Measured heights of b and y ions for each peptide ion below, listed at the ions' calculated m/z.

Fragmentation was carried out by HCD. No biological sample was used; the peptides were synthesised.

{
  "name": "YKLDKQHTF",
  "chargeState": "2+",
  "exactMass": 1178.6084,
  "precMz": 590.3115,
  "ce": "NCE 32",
  "peak_mz": [166.086, 267.134, 292.166, 404.193, 508.780, 660.346, 775.373, 776.430, 888.457, 913.489],
  "h": [180, 250, 440, 410, 160, 190, 310, 160, 1000, 190],
  "label": ["y1", "y2", "b2", "y3", "y8^2+", "y5", "y6", "b6", "y7", "b7"]
}

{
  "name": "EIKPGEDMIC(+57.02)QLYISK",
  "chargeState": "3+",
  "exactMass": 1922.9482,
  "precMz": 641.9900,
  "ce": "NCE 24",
  "peak_mz": [147.113, 234.145, 243.134, 347.229, 385.190, 450.710, 456.236, 507.252, 510.292, 512.778, 587.268, 623.376, 651.297, 707.839, 751.435, 769.373, 777.371, 789.371, 841.418, 900.413, 911.466, 1013.497, 1024.550, 1173.528],
  "h": [40, 230, 20, 150, 10, 70, 320, 20, 270, 160, 20, 180, 20, 20, 200, 160, 80, 40, 150, 490, 1000, 110, 160, 20],
  "label": ["y1", "y2", "b2", "y3", "b7^2+", "b8^2+", "y7^2+", "b9^2+", "y4", "y8^2+", "b10^2+", "y5", "b11^2+", "b12^2+", "y6", "b7", "y13^2+", "b13^2+", "y14^2+", "b8", "y7", "b9", "y8", "b10"]
}

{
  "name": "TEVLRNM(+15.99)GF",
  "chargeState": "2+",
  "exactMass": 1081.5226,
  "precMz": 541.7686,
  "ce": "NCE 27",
  "peak_mz": [166.086, 223.108, 231.098, 330.166, 370.143, 426.723, 430.718, 443.250, 459.229, 484.186, 491.245, 599.351, 640.287, 713.394, 753.371, 852.440, 860.429, 917.451, 981.482],
  "h": [70, 110, 1000, 260, 30, 160, 50, 30, 60, 50, 20, 90, 290, 50, 570, 940, 90, 60, 50],
  "label": ["y1", "y2", "b2", "b3", "y3", "y7^2+", "b7^2+", "b4", "b8^2+", "y4", "y8^2+", "b5", "y5", "b6", "y6", "y7", "b7", "b8", "y8"]
}

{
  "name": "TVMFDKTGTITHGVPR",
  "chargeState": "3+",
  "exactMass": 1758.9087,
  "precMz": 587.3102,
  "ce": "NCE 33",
  "peak_mz": [175.119, 201.123, 272.172, 283.164, 332.164, 333.688, 371.240, 390.230, 428.262, 440.754, 469.264, 519.788, 565.320, 583.836, 598.305, 641.349, 666.368, 714.883, 722.354, 779.452, 780.404, 823.402, 829.938, 880.500, 937.521, 981.471, 1038.569, 1166.664, 1195.603, 1281.691],
  "h": [60, 710, 210, 290, 110, 170, 50, 30, 530, 20, 70, 190, 410, 420, 10, 440, 350, 540, 20, 110, 1000, 20, 30, 60, 300, 20, 320, 30, 10, 40],
  "label": ["y1", "b2", "y2", "y5^2+", "b3", "y6^2+", "y3", "y7^2+", "y4", "y8^2+", "y9^2+", "y10^2+", "y5", "y11^2+", "b11^2+", "y12^2+", "y6", "y13^2+", "b6", "y7", "y14^2+", "b7", "y15^2+", "y8", "y9", "b9", "y10", "y11", "b11", "y12"]
}

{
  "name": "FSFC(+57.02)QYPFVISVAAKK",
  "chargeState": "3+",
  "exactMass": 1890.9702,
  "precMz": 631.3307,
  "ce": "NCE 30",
  "peak_mz": [147.113, 235.108, 275.208, 302.195, 346.245, 358.737, 408.271, 417.282, 481.805, 516.350, 530.332, 542.207, 603.382, 611.863, 670.265, 675.893, 716.466, 755.908, 815.535, 829.442, 833.329, 872.958, 930.381, 962.603, 1059.656, 1077.450, 1176.518, 1222.719, 1350.778],
  "h": [140, 320, 140, 30, 120, 160, 20, 250, 30, 210, 370, 60, 1000, 260, 200, 90, 950, 390, 430, 280, 430, 180, 90, 170, 860, 220, 80, 130, 50],
  "label": ["y1", "b2", "y2", "y6^2+", "y3", "y7^2+", "y8^2+", "y4", "y9^2+", "y5", "y10^2+", "b4", "y6", "y11^2+", "b5", "y12^2+", "y7", "y13^2+", "y8", "y14^2+", "b6", "y15^2+", "b7", "y9", "y10", "b8", "b9", "y11", "y12"]
}

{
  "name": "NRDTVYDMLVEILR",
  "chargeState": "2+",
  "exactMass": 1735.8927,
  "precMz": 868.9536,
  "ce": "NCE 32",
  "peak_mz": [175.119, 271.151, 288.203, 386.178, 401.287, 498.216, 554.758, 604.292, 668.814, 733.882, 742.482, 749.358, 864.385, 873.523, 988.550, 995.425, 1108.509, 1151.613, 1207.578, 1250.681, 1336.620, 1351.729, 1449.704, 1466.756, 1562.788],
  "h": [370, 140, 80, 180, 280, 40, 120, 120, 40, 90, 50, 30, 1000, 970, 130, 100, 130, 400, 50, 80, 280, 150, 80, 200, 100],
  "label": ["y1", "b2", "y2", "b3", "y3", "b8^2+", "b9^2+", "b10^2+", "b11^2+", "y12^2+", "y6", "b6", "b7", "y7", "y8", "b8", "b9", "y9", "b10", "y10", "b11", "y11", "b12", "y12", "b13"]
}